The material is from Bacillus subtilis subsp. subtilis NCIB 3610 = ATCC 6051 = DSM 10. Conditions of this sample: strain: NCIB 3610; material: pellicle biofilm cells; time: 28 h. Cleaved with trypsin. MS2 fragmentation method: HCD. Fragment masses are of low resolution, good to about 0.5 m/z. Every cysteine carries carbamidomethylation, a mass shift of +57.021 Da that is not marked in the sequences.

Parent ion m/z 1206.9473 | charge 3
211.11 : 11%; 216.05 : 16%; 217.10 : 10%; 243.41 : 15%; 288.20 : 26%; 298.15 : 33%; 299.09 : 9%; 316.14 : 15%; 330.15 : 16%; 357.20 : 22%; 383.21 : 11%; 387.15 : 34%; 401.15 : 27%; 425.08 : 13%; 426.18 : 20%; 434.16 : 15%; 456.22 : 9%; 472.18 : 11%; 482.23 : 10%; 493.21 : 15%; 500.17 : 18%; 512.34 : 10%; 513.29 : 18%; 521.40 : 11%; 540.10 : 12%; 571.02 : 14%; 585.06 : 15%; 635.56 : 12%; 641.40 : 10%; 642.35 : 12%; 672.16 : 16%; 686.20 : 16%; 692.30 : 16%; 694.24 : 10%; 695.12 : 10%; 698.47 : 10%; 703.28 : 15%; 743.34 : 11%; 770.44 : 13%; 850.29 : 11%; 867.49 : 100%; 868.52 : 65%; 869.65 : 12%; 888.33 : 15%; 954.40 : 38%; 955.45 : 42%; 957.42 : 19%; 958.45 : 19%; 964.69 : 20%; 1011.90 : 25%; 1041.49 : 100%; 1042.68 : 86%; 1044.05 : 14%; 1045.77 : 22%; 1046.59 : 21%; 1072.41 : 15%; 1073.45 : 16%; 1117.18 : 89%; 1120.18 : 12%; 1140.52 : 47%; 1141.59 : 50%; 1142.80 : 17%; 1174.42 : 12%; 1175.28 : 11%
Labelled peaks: {"b(3)-H2O": 298.15, "b(3)": 316.14, "y(3)": 357.20, "b(4)": 387.15, "y(8)++": 434.16, "a(5)": 472.18, "b(5)-H2O": 482.23, "b(5)": 500.17, "y(4)": 513.29, "y(10)++": 521.40, "y(5)": 642.35, "b(13)++": 694.24, "y(7)": 770.44, "y(8)": 867.49, "y(8) M+1": 868.52, "y(9)": 954.40, "b(9)": 957.42, "y(10)": 1041.49, "b(19)++": 1045.77, "b(10)": 1072.41, "y(11)": 1140.52}
ID: VSEALSEKLDEADPISQNYFLEVSSPGAERPLK 99%
Mods: none
Chemical formula: C159H252N40O56
Monoisotopic mass: 3617.8101 Da
Mass error: +2.8 ppm
Intensity explained: 43%
Protein: Ribosome maturation factor RimP (rimP, P32726)
Location: 56-88